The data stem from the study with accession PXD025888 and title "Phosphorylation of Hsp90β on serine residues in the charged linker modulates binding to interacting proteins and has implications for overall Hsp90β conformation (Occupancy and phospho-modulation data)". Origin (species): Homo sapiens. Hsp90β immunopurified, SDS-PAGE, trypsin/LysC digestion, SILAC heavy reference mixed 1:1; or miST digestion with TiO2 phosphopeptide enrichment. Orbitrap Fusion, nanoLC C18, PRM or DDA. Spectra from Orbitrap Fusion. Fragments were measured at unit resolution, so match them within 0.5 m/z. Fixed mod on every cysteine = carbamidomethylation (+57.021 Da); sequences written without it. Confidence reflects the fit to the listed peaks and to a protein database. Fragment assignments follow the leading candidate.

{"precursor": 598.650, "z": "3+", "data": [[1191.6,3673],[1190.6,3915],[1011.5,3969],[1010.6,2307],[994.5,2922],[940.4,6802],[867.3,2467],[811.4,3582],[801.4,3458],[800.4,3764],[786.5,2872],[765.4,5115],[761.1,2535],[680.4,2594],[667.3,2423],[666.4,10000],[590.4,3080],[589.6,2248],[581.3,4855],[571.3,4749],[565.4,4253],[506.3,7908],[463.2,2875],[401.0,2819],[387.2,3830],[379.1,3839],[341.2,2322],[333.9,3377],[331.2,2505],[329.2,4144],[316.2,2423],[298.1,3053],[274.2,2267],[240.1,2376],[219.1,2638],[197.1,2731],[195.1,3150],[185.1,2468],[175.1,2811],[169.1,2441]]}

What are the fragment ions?
y1 (185.1), y3 (379.1), y4 (565.4), y5 (666.4), y5(2+) (333.9), y6 (765.4), y8 (994.5), y10 (1190.6), y13(2+) (761.1), b2 (274.2), b7 (800.4), b7(2+) (401.0), b3-H2O(2+) (197.1), b9-H2O (1011.5), b9-H2O(2+) (506.3), y5+i (667.3), y10+i (1191.6)

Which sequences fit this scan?
ICHGK[+8.0142]PVTQVTWHGR[+10.0083]
Match confidence: 99%

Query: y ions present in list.
y1, y3, y4, y5, y6, y8, y10 and y13.

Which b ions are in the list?
b2 and b7.

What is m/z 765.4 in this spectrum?
Ion: y6. m/z: 765.4. Corresponds to the last 6 residues (VTWHGR), charge 1+.